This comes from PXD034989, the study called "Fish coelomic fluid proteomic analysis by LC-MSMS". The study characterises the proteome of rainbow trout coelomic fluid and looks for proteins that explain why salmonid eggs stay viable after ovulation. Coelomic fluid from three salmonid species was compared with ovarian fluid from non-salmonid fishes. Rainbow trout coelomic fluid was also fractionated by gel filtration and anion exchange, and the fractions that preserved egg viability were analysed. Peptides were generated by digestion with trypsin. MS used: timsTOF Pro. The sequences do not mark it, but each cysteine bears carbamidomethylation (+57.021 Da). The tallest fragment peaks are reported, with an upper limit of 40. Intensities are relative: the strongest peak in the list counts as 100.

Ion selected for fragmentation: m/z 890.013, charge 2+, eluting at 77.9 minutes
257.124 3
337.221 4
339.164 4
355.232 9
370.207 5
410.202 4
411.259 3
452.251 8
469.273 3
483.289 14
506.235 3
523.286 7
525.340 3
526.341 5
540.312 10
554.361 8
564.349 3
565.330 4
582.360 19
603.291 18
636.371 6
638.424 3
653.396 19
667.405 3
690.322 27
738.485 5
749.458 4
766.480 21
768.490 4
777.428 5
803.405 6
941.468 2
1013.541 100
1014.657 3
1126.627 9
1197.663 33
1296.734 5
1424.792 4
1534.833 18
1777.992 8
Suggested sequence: ILQQVALPLLSPAQCK (confidence 99%)
Modified residues: only the fixed ones | Chemical formula: C80H139N21O22S | Theoretical neutral mass: 1778.0124 Da | Intensity explained: 84% | Cleavages seen: 9 of 15
Fragment annotation:
1013.54	y9
1197.66	y11
690.32	y6
766.48	b7
582.36	b5
653.40	b6
603.29	y5
1534.83	y14-H2O
483.29	b4
1126.63	y10
355.23	b3
554.36	a5
803.41	y7
636.37	b6-NH3
370.21	int(LQQ)
1296.73	y12
738.49	a7
565.33	b5-NH3
749.46	b7-NH3
337.22	b3-H2O
1424.79	y13
564.35	b5-H2O
411.26	int(PLLS)
506.24	y4
257.12	int(QQ)
469.27	int(LQQV)